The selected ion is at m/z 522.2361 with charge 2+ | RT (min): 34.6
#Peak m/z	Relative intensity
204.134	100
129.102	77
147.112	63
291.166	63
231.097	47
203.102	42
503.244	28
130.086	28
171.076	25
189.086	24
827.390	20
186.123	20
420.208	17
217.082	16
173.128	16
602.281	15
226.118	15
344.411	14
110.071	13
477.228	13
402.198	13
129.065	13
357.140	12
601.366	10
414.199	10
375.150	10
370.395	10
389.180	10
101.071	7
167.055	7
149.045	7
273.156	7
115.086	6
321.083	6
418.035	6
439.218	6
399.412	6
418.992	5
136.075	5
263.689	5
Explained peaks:
* 147.112 = y1 +K
* 439.218 = y3 +YE
* 602.281 = y4 +Y
* 827.390 = y6 +PQ
* 414.199 = y6²⁺
* 217.082 = b2 +TD
* 129.102 = y1-H2O
* 130.086 = y1-NH3
* 189.086 = a2
* 389.180 = internal-PQY
* 101.071 = Imm-Q
* 136.075 = Imm-Y
Suggested sequence: TDPQYYEK
Conf.: 0.98
Modifications: none | Elemental formula: C47H66N10O17 | Calculated mass: 1042.4607 Da | Bonds covered: 4 of 7 | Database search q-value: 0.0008 | Protein: Primer terminal protein (3, P03681) | Location: 170-177 | Observed mass: 1042.458 Da | Order not fixed by the main ion series: T1-D2, P3-Q4, Y6-E7

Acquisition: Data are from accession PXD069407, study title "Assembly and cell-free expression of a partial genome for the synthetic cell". Experimental condition: material: cell-free expression reaction (PURE system); time: 16 h at 37 °C; extract: tryptic digest. Cleavage enzyme: trypsin. Mass spectrometer: Q Exactive.